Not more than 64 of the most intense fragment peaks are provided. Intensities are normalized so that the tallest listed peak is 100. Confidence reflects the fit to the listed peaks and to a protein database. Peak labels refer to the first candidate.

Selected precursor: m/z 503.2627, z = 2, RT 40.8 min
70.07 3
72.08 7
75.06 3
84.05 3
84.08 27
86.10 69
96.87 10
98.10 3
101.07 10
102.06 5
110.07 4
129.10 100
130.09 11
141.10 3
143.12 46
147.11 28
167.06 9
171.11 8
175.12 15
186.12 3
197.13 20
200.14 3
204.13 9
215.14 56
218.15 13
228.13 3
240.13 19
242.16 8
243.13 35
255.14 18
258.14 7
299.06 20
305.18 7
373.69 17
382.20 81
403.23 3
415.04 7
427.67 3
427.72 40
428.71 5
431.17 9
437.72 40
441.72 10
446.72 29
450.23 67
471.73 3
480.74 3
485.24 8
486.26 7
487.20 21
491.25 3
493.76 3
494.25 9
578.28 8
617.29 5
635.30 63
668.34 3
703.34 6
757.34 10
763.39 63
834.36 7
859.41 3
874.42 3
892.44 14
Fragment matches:
- y1+, 147.11
- y2+, 218.15
- y3+, 305.18
- y5+, 491.25
- y6+, 578.28
- y7+, 635.30
- y8+, 763.39
- y8++, 382.20
- y9+, 892.44
- y9++, 446.72
- b2+, 243.13
- b5++, 258.14
- b9+, 859.41
- y1-H2O+, 129.10
- y1-NH3+, 130.09
- y2-H2O+, 200.14
- y7-H2O+, 617.29
- y8-NH3++, 373.69
- y9-H2O+, 874.42
- y9-H2O++, 437.72
- a2+, 215.14
- internal KG, 186.12
- imm(E-H2O), 84.05
- imm(K-NH3), 84.08
- imm(L/I), 86.10
- imm(E), 102.06
Putative peptide: IEKGSGESAK (very high, 99%)
Modified residues: none
Formula: C41H72N12O17
Mass error: -3.0 ppm
Explained intensity: 61%
Backbone bonds with an ion: 8 of 9
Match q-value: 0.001

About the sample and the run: Sample conditions: organism: Synechococcus; treatment: cyanophage infection. Cleavage enzyme: trypsin. For these measurements the instrument was Q Exactive and fragmentation was done by HCD.